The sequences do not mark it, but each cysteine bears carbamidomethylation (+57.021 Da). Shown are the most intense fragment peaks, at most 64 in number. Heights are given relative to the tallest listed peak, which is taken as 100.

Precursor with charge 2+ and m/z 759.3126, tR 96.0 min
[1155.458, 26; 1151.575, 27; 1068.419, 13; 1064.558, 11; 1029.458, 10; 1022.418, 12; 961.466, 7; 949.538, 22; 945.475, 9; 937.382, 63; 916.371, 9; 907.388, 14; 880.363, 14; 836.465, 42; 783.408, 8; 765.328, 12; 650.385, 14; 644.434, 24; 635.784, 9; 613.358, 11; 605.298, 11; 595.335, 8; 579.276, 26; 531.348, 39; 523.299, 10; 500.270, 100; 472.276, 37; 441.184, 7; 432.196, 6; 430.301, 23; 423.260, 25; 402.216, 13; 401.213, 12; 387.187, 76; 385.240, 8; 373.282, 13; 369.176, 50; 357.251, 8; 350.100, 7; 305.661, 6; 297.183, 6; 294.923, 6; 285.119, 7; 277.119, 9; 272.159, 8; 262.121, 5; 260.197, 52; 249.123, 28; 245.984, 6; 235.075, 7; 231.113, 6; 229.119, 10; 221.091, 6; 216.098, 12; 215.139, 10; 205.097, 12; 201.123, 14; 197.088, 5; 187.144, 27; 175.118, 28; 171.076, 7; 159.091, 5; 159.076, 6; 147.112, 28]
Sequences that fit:
  FGGTSMGDADCMLR, probability 99%
Modified residues: only the fixed ones
Elemental formula: C60H96N18O22S3
Calculated mass: 1516.6109 Da
Precursor mass error: -0.1 ppm
Backbone bonds with an ion: 9 of 13
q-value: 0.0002
From protein: Aspartokinase (B9G79_17620, A0A1Z3NCS1)
Protein positions: 9-22
Protein's organism: Bdellovibrio bacteriovorus
Residues the ladder does not order: F1-G2, A9-D10, C11-L13
Fragment annotation: 175.118 (y1); 579.276 (y4); 765.328 (y6); 880.363 (y7); 937.382 (y8); 1068.419 (y9); 1155.458 (y10); 205.097 (b2); 262.121 (b3); 402.216 (y3-NH3)

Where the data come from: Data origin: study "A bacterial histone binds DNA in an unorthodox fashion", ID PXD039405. Sample details: organism: Bdellovibrio bacteriovorus; material: cells; extract: whole cell extract; method: Q Exactive, HCD, 120 min gradient. Enzyme: trypsin. Fragmentation | HCD.